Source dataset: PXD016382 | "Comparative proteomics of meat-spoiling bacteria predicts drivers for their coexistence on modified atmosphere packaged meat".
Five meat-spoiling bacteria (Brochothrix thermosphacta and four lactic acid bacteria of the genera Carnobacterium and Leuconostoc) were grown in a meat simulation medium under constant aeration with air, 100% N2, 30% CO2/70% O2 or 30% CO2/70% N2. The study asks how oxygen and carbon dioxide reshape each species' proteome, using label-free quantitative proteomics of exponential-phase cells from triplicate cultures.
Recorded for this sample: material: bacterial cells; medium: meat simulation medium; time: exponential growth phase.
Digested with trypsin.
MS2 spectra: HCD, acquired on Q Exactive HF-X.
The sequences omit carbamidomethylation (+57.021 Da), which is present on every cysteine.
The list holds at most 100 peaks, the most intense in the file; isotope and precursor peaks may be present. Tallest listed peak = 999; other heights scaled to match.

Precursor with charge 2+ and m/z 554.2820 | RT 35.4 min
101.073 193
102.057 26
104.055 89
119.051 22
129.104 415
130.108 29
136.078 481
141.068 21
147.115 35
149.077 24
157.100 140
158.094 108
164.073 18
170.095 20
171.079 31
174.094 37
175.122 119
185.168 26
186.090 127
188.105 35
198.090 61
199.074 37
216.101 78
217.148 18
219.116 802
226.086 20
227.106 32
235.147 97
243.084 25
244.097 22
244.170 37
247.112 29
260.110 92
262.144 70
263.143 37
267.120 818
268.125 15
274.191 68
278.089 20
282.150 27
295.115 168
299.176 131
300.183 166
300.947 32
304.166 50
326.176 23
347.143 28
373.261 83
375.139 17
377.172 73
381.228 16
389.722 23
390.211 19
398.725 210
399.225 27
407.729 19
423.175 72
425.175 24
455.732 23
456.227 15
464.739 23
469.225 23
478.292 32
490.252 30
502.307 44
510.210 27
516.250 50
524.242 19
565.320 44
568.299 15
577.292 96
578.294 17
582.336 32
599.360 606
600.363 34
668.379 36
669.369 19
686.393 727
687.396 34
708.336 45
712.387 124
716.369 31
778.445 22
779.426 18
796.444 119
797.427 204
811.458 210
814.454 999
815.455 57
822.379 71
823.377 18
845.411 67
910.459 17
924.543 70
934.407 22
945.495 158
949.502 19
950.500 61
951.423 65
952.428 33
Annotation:
y1+	175.122
y2+	304.166
y4+	516.250
y6+	716.369
y7+	845.411
b2+	263.143
y1-NH3+	158.094
a2+	235.147
imm E	102.057
imm Y	136.078
Possible sequences:
- YVESIPDER (confidence 90%)
Mods: none
Calculated monoisotopic mass: 1106.5244 Da
Share of listed intensity explained: 11%
Bonds covered: 5 of 8
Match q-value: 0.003
From protein: Trehalose operon repressor (treR, A0A1D2K5J6)
Protein positions: 149-157
Organism: Brochothrix thermosphacta
Order not fixed by the main ion series: Y1-V2, S4-I5, P6-D7
Probably co-isolated: YMQSPEVVR/2 at m/z 554.79, with y2+ 274.191, b2+ 295.115, y3+ 373.261, b3+ 423.175, y4+ 502.307, b4+ 510.210, y5+ 599.360, y6+ 686.393, y7+ 814.454, y8+ 945.495